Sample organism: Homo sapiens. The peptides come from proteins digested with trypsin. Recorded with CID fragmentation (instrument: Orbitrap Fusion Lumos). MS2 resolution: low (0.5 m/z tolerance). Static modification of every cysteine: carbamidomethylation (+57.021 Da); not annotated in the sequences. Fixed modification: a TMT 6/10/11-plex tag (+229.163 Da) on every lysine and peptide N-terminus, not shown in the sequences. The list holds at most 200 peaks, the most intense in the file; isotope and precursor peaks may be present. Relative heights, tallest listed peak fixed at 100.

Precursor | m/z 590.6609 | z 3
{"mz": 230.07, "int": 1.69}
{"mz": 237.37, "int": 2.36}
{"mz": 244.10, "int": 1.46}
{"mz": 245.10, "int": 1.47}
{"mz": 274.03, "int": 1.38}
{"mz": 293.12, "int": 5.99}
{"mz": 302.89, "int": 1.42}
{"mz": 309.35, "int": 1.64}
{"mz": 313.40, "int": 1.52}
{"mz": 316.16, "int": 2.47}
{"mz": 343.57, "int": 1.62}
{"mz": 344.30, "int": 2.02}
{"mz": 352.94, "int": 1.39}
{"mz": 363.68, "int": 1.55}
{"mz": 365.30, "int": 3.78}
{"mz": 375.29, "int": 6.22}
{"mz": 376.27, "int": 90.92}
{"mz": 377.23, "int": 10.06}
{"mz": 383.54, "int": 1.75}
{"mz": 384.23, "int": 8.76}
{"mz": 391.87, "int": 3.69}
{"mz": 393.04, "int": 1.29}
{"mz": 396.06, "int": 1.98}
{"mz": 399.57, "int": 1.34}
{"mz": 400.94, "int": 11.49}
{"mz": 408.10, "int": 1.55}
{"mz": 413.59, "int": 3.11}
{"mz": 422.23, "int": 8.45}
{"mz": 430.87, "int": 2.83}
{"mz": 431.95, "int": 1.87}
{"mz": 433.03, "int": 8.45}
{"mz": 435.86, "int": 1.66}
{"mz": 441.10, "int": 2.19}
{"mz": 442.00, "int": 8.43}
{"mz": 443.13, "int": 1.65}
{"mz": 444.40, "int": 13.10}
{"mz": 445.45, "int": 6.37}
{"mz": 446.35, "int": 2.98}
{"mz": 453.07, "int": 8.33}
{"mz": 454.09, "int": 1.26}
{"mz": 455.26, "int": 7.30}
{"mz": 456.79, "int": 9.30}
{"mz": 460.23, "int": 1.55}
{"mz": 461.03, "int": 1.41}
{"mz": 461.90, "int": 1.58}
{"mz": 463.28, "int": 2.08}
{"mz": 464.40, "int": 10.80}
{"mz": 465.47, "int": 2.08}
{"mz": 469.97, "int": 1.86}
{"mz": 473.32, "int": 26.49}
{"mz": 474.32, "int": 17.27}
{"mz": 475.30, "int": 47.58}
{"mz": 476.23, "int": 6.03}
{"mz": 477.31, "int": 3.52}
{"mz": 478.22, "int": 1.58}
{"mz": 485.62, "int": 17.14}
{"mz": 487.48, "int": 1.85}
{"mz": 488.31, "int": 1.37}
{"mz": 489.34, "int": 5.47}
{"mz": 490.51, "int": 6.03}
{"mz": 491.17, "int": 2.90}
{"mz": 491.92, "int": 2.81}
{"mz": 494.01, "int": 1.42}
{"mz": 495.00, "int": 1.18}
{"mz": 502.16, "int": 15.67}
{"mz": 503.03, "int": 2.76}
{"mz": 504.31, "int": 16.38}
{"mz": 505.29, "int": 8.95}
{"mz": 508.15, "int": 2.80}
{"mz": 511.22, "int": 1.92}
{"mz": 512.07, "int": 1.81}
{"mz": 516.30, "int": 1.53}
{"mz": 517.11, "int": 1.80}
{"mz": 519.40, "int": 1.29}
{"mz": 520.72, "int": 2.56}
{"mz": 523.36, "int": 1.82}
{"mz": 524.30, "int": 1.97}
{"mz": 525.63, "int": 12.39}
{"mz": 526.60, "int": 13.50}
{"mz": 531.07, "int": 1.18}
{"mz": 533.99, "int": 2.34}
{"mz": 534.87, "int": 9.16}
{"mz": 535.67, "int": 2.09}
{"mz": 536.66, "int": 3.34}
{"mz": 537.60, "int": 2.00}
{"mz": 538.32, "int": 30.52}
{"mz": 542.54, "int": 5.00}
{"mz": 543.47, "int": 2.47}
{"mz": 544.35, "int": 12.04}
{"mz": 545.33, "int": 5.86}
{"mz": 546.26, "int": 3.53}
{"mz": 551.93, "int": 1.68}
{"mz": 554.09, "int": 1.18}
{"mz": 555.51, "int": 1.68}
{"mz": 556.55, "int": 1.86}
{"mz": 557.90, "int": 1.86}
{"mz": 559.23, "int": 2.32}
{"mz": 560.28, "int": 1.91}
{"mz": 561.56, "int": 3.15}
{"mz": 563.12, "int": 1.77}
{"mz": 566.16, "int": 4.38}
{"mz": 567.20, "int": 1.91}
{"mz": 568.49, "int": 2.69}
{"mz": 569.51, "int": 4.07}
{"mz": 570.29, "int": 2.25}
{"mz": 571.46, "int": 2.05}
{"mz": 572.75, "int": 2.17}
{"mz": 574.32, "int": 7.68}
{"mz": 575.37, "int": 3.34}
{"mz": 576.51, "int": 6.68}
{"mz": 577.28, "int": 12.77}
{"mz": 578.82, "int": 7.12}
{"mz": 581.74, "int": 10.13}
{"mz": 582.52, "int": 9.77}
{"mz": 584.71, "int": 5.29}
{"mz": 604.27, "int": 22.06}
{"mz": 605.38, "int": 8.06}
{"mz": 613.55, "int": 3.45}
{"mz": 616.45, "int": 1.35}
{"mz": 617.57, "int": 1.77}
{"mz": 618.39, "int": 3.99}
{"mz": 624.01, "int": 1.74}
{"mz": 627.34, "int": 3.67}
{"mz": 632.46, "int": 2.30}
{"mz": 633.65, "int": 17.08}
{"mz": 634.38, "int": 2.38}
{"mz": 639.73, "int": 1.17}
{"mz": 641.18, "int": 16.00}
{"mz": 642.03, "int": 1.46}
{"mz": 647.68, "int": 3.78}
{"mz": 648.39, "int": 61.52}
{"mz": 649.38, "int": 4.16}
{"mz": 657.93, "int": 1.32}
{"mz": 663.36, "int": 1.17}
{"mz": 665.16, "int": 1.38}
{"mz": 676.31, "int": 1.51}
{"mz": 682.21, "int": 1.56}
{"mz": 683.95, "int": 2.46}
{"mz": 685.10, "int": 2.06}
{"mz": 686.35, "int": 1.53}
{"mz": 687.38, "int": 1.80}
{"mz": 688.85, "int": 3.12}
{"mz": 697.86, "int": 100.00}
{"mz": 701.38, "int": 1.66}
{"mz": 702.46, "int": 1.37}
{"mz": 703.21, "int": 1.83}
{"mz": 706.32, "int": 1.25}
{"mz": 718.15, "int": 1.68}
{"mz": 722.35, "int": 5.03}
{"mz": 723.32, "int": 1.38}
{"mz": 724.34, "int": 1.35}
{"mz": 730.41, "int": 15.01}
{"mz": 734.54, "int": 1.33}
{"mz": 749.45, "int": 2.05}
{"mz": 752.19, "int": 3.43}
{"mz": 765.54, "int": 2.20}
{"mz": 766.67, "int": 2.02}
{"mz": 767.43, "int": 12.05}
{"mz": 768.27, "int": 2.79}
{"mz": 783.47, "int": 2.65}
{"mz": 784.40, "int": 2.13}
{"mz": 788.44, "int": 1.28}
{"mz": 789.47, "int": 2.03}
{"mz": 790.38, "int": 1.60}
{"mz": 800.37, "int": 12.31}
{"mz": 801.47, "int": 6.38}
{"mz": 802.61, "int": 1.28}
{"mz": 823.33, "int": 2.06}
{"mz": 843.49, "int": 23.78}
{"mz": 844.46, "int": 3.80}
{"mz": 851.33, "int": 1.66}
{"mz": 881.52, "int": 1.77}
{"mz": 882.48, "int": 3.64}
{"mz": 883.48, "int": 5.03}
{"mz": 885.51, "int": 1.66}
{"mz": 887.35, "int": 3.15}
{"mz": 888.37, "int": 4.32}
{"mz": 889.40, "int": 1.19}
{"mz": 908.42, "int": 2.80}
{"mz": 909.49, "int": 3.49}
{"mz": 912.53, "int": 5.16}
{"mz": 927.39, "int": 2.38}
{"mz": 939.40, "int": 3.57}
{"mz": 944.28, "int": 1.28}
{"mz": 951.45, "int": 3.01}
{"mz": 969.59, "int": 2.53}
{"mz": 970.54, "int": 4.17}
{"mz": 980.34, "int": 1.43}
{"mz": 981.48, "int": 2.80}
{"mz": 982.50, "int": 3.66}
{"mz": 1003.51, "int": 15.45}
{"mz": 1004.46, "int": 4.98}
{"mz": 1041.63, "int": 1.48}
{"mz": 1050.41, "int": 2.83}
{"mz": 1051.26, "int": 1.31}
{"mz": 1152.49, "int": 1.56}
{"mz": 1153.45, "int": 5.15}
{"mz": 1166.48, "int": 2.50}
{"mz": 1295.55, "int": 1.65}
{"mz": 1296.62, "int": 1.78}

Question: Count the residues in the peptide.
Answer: Number of residues: 10.

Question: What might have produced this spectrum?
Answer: NTVWLCYEVK
Est. probability: 99%
Next best: -

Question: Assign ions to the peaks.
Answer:
344.30: b1
376.27: y1
377.23: y1 iso1
384.23: y4++
422.23: b5++
464.40: y5++
475.30: y2
476.23: y2 iso1
502.16: b6++
544.35: b3
545.33: b3 iso1
604.27: y3
605.38: y3 iso1
648.39: b8++
697.86: b9++
730.41: b4
749.45: y4-H2O
767.43: y4
768.27: y4 iso1
843.49: b5
844.46: b5 iso1
927.39: y5
1003.51: b6
1004.46: b6 iso1

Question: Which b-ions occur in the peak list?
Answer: b1, b3, b4, b5, b6, b8 and b9.

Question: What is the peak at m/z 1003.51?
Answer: The peak at m/z 1003.51 is b6: the first 6 residues (NTVWLC), charge 1+.

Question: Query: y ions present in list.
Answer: y1, y2, y3, y4 and y5.